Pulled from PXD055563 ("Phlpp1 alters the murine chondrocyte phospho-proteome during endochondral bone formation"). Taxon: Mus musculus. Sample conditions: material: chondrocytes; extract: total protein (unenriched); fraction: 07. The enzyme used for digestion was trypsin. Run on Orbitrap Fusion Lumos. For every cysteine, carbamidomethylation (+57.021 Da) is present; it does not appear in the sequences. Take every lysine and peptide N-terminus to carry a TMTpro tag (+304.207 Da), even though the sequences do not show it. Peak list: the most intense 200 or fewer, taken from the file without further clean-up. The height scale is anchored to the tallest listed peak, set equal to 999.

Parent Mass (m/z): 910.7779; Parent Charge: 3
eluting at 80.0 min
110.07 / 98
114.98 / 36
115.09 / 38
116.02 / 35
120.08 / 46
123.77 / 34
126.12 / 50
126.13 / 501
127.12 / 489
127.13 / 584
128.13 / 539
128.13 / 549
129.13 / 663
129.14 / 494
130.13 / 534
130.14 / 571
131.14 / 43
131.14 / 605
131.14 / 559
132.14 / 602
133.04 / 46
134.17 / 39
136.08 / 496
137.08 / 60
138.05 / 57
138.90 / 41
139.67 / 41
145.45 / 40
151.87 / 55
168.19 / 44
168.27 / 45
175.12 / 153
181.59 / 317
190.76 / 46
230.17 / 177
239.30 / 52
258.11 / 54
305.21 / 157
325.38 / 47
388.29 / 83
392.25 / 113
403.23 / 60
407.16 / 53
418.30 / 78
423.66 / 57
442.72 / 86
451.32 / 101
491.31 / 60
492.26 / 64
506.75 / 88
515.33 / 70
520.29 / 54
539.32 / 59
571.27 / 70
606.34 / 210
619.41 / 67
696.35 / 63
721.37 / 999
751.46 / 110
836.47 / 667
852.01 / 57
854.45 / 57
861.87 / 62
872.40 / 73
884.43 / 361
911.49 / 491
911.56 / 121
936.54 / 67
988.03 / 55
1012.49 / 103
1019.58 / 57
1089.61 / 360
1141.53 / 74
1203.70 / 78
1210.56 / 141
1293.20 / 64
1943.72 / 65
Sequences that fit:
  SVDDYQECYLAM(+15.99)VPSHAVVAR (confidence 0.99)
Mass error: +0.2 ppm
Intensity explained: 76%
Bonds covered: 10 of 20
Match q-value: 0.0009
Source protein: Serotransferrin (TF, Q29443)
Species: Bos taurus
Precursor neutral mass: 2729.312 Da
Annotation:
110.07 → immonium H
126.12 → reporter ion
126.13 → reporter ion
127.12 → reporter ion
127.13 → reporter ion
128.13 → reporter ion
128.13 → reporter ion
129.13 → reporter ion
129.14 → reporter ion
130.13 → reporter ion
130.14 → reporter ion
131.14 → reporter ion
131.14 → reporter ion
131.14 → reporter ion
132.14 → reporter ion
133.04 → immonium C(cam)
136.08 → immonium Y
137.08 → immonium Y+i
175.12 → y1
258.11 → int. QE
305.21 → tag ion
392.25 → b1
407.16 → int. DYQ
491.31 → b2
492.26 → int. PSHAV
515.33 → y5
606.34 → b3
721.37 → b4
836.47 → y8
884.43 → b5
1012.49 → b6
1089.61 → y11-CH4SO
1141.53 → b7